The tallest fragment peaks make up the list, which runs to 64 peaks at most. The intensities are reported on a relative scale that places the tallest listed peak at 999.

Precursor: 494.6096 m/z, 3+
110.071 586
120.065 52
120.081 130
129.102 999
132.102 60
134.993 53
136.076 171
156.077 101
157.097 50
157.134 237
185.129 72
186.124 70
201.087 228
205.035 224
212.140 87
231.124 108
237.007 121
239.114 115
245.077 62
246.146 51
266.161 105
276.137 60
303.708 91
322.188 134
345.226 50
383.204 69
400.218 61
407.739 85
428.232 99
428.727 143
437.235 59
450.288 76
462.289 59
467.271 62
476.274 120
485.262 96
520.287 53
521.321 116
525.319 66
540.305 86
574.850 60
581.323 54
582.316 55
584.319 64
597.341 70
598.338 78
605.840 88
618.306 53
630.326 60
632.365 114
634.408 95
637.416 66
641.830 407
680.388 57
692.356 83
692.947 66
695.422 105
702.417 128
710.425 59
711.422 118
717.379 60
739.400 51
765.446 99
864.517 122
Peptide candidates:
  ALHKAIMVKGVDEA, probability 99%
Mods: none
Elemental formula: C65H112N18O19S
Calculated monoisotopic mass: 1480.8072 Da
Matched intensity: 29%
Bond coverage: 10 of 13
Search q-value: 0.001
Source protein: Annexin A1 (ANXA1, P04083)
Position in protein: 50-63
Species: Homo sapiens
Measured neutral mass: 1480.807 Da
Assignments: 618.306 (y6); 717.379 (y7); 185.129 (b2); 322.188 (b3); 450.288 (b4); 521.321 (b5); 634.408 (b6); 765.446 (b7); 864.517 (b8); 525.319 (b10++); 574.850 (b11++); 632.365 (b12++); 201.087 (y2-H2O); 157.134 (a2); 400.218 (internal KGVD); 110.071 (Imm-H)

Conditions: The study's record names Escherichia coli and Homo sapiens. Recorded for this sample: strain: A549; material: cells. The peptides under study were measured in the absence of a protease digestion step. The instrument was Orbitrap Exploris 480, and the fragmentation method was HCD.